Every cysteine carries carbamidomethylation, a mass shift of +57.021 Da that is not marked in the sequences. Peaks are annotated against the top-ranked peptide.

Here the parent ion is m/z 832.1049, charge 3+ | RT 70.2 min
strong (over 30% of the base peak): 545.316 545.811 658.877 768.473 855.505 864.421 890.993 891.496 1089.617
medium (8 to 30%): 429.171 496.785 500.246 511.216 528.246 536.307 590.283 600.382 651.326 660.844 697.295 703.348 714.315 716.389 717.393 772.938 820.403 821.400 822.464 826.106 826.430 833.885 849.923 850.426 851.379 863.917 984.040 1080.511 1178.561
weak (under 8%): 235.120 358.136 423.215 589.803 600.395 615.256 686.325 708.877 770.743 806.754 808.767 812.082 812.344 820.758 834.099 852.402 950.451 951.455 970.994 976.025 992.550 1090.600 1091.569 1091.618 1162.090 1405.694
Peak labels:
ion	m/z
y6	600.38
y8	768.47
y9	855.51
y10	992.55
y10^2	496.79
y11	1089.62
y11^2	545.32
y13^2	658.88
y14^2	716.39
y15^2	772.94
y16^2	822.46
y17^2	890.99
y18^2	984.04
y20^2	1090.60
b4	429.17
b5	528.25
b6	714.32
b7	851.38
b8	950.45
b10	1178.56
b12	1405.69
b12^2	703.35
b14^2	820.40
b15^2	863.92
y11-H2O^2	536.31
b5-NH3	511.22
b6-NH3	697.30
a5	500.25
a6	686.33
precursor-H2O^3	826.11
precursor-NH3^3	826.43
int(PH)	235.12
int(NEN)	358.14
int(VWH)	423.22
y17^2 iso1	891.50
b8 iso1	951.46
Possible peptides: {"ANENVWHVLDVQPHSPAALAGLR": 0.65, "ANENVWHIVDVQPHSPAALAGLR": 0.30}
More than one sequence is compatible with the scan.

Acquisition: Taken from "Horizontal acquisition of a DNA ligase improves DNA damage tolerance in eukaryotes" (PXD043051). The sample was sourced from Adineta vaga. Recorded for this sample: material: whole animal soluble protein extract. Digestion of the proteins employed trypsin. Instrument: timsTOF Pro.